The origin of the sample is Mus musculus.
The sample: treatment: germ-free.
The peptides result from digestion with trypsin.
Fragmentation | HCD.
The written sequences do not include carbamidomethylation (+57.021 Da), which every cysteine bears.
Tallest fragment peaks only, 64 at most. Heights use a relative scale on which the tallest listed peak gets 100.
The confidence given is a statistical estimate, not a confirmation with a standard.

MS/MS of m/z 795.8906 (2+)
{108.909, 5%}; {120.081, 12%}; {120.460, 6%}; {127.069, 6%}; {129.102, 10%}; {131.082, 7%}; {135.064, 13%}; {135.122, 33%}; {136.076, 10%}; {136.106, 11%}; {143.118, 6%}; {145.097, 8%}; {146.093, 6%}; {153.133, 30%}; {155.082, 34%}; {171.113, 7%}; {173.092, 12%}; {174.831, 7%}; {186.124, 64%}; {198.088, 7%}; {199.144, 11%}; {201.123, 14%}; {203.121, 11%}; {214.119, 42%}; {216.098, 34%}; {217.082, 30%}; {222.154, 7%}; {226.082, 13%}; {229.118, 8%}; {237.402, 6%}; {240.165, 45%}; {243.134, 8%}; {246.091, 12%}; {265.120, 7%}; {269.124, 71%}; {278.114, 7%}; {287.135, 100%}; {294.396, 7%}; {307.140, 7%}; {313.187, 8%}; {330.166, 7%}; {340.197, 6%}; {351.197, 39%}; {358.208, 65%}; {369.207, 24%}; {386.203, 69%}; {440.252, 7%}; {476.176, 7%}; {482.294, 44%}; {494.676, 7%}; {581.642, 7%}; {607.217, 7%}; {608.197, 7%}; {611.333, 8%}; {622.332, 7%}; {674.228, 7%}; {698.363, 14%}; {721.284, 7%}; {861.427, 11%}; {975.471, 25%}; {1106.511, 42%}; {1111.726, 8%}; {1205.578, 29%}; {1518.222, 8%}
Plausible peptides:
1. ATNVVMNYSEIESK(+6) (firm, 99%)
Modifications: a heavy SILAC label on K14
Precursor error: -2.3 ppm
Intensity explained: 80%
Cleavages seen: 12 of 13
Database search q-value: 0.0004
Measured neutral mass: 1589.767 Da
Residues the ladder does not order: A1-T2
Fragment assignments:
y1-H2O 135.122
Y immonium 136.076
y1-NH3 136.106
a2 145.097
y1 153.133
b2-H2O 155.082
b2 173.092
internal NV-CO 186.124
internal TN-H2O 198.088
internal VV 199.144
internal NV 214.119
internal TN 216.098
internal SE 217.082
y2-H2O 222.154
y2 240.165
internal EI 243.134
internal MN 246.091
b3-H2O 269.124
internal NY 278.114
b3 287.135
internal NVV 313.187
internal SEI 330.166
y3-H2O 351.197
a4 358.208
y3 369.207
b4 386.203
y4 482.294
y5 611.333
y6 698.363
y7 861.427
y8 975.471
y9 1106.511
y10 1205.578